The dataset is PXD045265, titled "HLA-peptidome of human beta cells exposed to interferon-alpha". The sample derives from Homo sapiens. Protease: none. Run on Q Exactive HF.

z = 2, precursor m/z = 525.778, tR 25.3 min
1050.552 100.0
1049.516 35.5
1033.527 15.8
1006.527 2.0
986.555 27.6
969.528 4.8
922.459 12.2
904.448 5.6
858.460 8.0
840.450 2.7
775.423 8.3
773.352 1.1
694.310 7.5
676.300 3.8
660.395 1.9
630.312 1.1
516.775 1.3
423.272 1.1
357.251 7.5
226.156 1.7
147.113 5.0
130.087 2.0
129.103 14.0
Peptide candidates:
#1 KM[+15.9949]DTTTPLK (firm, 99%)
Modifications: oxidation on M2; Chemical formula: C44H79N11O16S; Calculated monoisotopic mass: 1049.5427 Da; Backbone bonds with an ion: 5 of 8; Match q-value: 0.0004; From protein: Negative elongation factor A (NELFA, Q9H3P2); Protein positions: 207-215; Measured neutral mass: 1049.541 Da; Stretches of unproven order: P7-L8
Explained peaks: 129.10 is y1-18; 130.09 is y1-17; 147.11 is y1; 357.25 is y3; 516.78 is parent-18^2+; 630.31 is b6-64; 660.40 is y6; 676.30 is b6-18; 694.31 is b6; 773.35 is b7-18; 775.42 is y7; 840.45 is b8-64; 858.46 is y8-64; 904.45 is b8; 922.46 is y8; 1050.55 is parent